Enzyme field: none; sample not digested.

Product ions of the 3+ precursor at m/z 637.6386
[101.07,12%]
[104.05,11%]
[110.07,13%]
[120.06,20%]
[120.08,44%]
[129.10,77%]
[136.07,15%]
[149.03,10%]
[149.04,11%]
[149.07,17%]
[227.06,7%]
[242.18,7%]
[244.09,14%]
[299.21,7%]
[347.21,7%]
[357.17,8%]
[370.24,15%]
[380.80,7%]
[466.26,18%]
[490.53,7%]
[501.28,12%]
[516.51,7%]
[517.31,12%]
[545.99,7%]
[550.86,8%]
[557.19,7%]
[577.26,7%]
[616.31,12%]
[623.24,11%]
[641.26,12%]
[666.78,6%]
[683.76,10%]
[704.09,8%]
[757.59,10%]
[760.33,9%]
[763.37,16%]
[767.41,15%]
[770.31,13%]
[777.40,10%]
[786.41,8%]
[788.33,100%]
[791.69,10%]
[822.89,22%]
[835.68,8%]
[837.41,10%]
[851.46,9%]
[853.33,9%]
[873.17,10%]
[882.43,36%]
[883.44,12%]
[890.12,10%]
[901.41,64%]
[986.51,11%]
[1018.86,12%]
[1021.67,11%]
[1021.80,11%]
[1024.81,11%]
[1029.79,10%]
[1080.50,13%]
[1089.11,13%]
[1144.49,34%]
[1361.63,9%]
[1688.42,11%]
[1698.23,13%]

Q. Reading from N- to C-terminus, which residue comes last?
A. Threonine, T.

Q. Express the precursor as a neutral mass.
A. With 1.00728 as the proton mass, (m/z − 1.00728) × 3 = 1909.894 Da.

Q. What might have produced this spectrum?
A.
1. KDM[+15.9949]YSFLQDMGLKAFT (prob. 99%)

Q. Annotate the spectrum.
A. 120.06 y1 +T, 466.26 y4 +KAF, 767.41 y7 +MGL, 882.43 y8 +D, 641.26 b5, 788.33 b6 +F, 901.41 b7 +L, 1144.49 b9 +QD, 666.78 b11(2+) +MG, 822.89 b14(2+) +LKA, 577.26 b5-CH4SO, 623.24 b5-H2O, 770.31 b6-H2O, 837.41 b7-CH4SO, 1080.50 b9-CH4SO, 760.33 a6, 242.18 internal LK, 244.09 internal QD, 299.21 internal GLK, 347.21 internal KAF, 357.17 internal LQD, 370.24 internal GLKA, 101.07 immonium Q, 104.05 immonium M, 120.08 immonium F, 136.07 immonium Y